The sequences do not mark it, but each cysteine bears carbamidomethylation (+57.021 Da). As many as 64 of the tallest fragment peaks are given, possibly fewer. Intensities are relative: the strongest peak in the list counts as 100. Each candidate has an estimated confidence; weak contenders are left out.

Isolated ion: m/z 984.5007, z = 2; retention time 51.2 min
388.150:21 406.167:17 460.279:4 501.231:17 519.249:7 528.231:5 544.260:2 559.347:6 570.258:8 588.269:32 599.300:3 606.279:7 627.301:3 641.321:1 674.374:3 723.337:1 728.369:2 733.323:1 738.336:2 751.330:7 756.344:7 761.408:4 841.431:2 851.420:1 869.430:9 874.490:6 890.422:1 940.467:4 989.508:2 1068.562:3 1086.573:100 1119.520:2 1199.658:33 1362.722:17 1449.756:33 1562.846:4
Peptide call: (fo)-FETLSYLPDLSDVELAK
P(correct): 75%
Other candidates: FET(fo)LSYLPDLSDVELAK (10%)
The doubt is over which residue is modified.
Peak assignments under the best match:
- 460.279: y4
- 559.347: y5
- 674.374: y6
- 761.408: y7
- 874.490: y8
- 1086.573: y10
- 1199.658: y11
- 1362.722: y12
- 1449.756: y13
- 1562.846: y14
- 406.167: b3
- 519.249: b4
- 606.279: b5
- 1068.562: y10-H2O
- 388.150: b3-H2O
- 501.231: b4-H2O
- 588.269: b5-H2O
- 751.330: b6-H2O
- 528.231: PDLSD internal
- 627.301: PDLSDV internal

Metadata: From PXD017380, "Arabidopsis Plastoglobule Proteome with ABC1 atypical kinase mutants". Organism: Arabidopsis thaliana. Sample conditions: strain: Col-0; time: 2.5 weeks growth; medium: soil, 16 hour photoperiod. The peptides result from digestion with trypsin. Spectrometer: Q Exactive.